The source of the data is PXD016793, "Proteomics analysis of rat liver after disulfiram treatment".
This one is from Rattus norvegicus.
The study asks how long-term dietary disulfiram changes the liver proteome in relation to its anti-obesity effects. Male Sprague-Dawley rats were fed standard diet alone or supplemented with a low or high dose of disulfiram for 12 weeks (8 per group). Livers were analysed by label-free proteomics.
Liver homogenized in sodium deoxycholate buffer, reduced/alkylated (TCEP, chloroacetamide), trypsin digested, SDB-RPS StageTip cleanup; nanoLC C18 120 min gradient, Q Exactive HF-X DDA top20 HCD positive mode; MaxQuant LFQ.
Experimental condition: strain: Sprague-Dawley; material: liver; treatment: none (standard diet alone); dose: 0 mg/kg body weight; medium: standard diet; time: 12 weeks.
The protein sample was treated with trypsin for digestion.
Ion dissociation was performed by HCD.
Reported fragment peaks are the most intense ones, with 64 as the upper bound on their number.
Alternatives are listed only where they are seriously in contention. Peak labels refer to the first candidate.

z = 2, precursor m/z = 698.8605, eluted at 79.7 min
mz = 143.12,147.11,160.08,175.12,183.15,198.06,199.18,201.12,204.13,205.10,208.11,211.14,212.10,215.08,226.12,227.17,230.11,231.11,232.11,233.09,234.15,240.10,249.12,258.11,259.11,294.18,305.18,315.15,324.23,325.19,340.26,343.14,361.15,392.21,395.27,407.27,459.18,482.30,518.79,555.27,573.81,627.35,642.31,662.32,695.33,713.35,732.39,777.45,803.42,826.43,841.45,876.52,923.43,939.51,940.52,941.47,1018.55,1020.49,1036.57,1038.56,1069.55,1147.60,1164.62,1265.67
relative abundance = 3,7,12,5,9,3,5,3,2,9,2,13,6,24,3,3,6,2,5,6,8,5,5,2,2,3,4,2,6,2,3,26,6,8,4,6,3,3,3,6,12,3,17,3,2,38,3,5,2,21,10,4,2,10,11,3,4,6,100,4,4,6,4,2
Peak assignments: y1 147.11, y2 234.15, y3 305.18, y4 392.21, y5 555.27, y6 642.31, y7 713.35, y8 826.43, y9 939.51, y10 1036.57, y10^2 518.79, y11 1164.62, y12 1265.67, b2 233.09, b3 361.15, y7-H2O 695.33, y10-H2O 1018.55, y11-NH3 1147.60, y11-H2O^2 573.81, b2-H2O 215.08, b3-H2O 343.14, a2 205.10, int PL-CO 183.15, int LI-CO 199.18, int PL 211.14, int TQ-H2O 212.10, int QP 226.12, int LI 227.17, int TQ 230.11, int PLI 324.23, int PLIA 395.27, int PLIAS 482.30, y9 iso1 940.52
Best match: MTQPLIASYSASK
Confidence: 99%
Chemical formula: C61H101N15O20S
Monoisotopic mass: 1395.7068 Da
Error: -0.3 ppm
Intensity explained: 76%
Bond coverage: 12 of 12
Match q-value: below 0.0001
Measured neutral mass: 1395.706 Da
Order not shown by the fragments: none